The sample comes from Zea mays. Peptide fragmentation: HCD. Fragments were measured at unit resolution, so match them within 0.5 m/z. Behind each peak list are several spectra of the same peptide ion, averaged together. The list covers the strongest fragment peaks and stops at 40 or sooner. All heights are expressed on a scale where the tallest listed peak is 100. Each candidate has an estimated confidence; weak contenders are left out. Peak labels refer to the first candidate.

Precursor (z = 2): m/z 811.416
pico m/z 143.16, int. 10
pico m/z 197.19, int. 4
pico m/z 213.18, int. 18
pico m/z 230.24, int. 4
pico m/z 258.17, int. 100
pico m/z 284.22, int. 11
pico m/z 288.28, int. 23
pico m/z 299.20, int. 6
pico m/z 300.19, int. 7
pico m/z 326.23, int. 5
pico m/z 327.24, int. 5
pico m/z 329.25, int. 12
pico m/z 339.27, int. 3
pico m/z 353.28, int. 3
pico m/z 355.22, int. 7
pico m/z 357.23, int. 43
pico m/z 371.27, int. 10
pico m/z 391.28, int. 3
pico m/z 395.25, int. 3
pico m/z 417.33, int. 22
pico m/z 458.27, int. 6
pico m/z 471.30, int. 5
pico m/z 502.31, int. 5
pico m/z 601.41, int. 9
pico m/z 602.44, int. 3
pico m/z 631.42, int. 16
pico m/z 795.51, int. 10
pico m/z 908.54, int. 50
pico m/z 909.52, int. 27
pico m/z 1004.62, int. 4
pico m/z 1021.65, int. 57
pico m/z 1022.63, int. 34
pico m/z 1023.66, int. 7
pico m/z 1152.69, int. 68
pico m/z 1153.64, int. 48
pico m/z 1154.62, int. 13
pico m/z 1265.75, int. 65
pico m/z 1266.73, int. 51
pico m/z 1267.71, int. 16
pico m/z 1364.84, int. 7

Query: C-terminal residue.
R = arginine.

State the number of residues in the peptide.
Residues: 14.

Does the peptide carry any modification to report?
None to report.

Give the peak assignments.
* 288.28 = y2
* 417.33 = y3
* 631.42 = y5
* 908.54 = y7
* 1021.65 = y8
* 1152.69 = y9
* 1265.75 = y10
* 1364.84 = y11
* 258.17 = b3
* 357.23 = b4
* 601.41 = b6
* 1004.62 = y8-NH3
* 502.31 = y8-H2O(2+)
* 339.27 = b4-H2O
* 230.24 = a3
* 329.25 = a4
* 602.44 = b6 M+1
* 909.52 = y7 M+1
* 1022.63 = y8 M+1
* 1153.64 = y9 M+1
* 1266.73 = y10 M+1

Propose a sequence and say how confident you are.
{"DAAVLMLNYVDEIR": "almost certain, 99%"}